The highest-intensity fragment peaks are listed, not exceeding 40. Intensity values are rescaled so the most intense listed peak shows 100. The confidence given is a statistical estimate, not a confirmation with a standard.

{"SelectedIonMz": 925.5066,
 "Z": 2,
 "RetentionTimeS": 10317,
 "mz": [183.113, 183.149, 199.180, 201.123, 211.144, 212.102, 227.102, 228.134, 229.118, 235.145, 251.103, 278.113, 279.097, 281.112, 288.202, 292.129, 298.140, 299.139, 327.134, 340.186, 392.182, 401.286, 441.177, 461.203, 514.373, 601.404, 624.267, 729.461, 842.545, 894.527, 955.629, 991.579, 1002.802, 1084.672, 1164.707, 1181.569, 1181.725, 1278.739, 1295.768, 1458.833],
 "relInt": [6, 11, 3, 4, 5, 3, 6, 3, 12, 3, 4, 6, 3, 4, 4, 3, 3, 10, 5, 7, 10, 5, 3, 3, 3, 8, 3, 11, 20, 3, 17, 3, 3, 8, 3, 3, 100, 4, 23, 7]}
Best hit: LDYYNPELLQSIIIR (very strong, 99%)
Modifications: none; Monoisotopic mass: 1848.9985 Da; Error: +0.1 ppm; Bonds covered: 12 of 14; Protein's organism: Chlorobaculum tepidum; Measured neutral mass: 1848.999 Da; Residues the ladder does not order: L1-D2, I14-R15
Peak assignments:
* 201.123 = a2
* 212.102 = NP internal
* 227.102 = PE internal
* 229.118 = b2
* 251.103 = DY-CO internal
* 278.113 = YN internal
* 279.097 = DY internal
* 288.202 = y2
* 299.139 = YY-CO internal
* 327.134 = YY internal
* 340.186 = PEL internal
* 392.182 = b3
* 401.286 = y3
* 441.177 = YYN internal
* 514.373 = y4
* 601.404 = y5
* 729.461 = y6
* 842.545 = y7
* 955.629 = y8
* 1084.672 = y9
* 1164.707 = y10-NH3
* 1181.725 = y10
* 1278.739 = y11-NH3
* 1295.768 = y11
* 1458.833 = y12

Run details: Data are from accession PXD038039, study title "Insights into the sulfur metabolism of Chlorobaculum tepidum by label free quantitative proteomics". Source species: Chlorobaculum tepidum TLS. Sample conditions: material: whole cell lysate; time: 40 hours post incubation. The digest was prepared with trypsin. Spectra were acquired by HCD fragmentation.